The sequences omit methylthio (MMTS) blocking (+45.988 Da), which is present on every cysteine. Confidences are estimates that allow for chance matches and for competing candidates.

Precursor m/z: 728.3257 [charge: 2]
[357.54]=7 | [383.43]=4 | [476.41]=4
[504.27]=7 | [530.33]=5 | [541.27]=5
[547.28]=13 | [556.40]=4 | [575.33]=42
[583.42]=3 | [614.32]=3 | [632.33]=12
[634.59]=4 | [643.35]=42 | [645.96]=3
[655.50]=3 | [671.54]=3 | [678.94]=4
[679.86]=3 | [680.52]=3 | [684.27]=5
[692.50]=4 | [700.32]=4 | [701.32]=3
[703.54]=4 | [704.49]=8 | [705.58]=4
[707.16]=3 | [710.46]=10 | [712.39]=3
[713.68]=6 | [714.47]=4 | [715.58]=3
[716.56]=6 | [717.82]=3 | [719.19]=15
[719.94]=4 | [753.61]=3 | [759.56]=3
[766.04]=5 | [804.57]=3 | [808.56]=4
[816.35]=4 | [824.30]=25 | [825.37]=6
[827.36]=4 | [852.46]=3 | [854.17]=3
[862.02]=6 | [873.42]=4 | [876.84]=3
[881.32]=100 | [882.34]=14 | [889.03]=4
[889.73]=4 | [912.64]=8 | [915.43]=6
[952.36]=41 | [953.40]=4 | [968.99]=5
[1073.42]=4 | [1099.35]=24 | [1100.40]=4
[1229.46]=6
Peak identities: 541.27 [y5+]; 824.30 [y7+ +PW]; 881.32 [y8+ +G]; 952.36 [y9+ +A]; 1099.35 [y10+ +F]; 643.35 [y11++ +W]; 504.27 [b4+]; 575.33 [b5+ +A]; 632.33 [b6+ +G]; 915.43 [b8+ +PW]; 1073.42 [b10+ +SA]; 614.32 [b6-H2O+]; 547.28 [a5+]; 719.19 [precursor-H2O++]; 825.37 [y7+ 13C]; 882.34 [y8+ 13C]; 953.40 [y9+ 13C]; 1100.40 [y10+ 13C]
Proposed peptide: GLWFAGPWSACSK (prob. 0.90)
PTMs: only the fixed ones; Share of listed intensity explained: 65%; Bond coverage: 7 of 12; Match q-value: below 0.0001; Protein match: Papilin (BEMITA_LOCUS2594, A0A9P0A3D7); Neutral mass: 1454.637 Da; Residues the ladder does not order: G1-L2, P7-W8, S9-A10, C11-K13

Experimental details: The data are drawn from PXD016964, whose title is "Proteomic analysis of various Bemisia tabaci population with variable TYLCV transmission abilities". Sample source (organism): Bemisia tabaci. The sample: material: whole adult insects; medium: cotton seedlings. Protein digestion was performed with trypsin. Analysis was carried out on LTQ Orbitrap Velos. Fragment masses are of low resolution, good to about 0.5 m/z.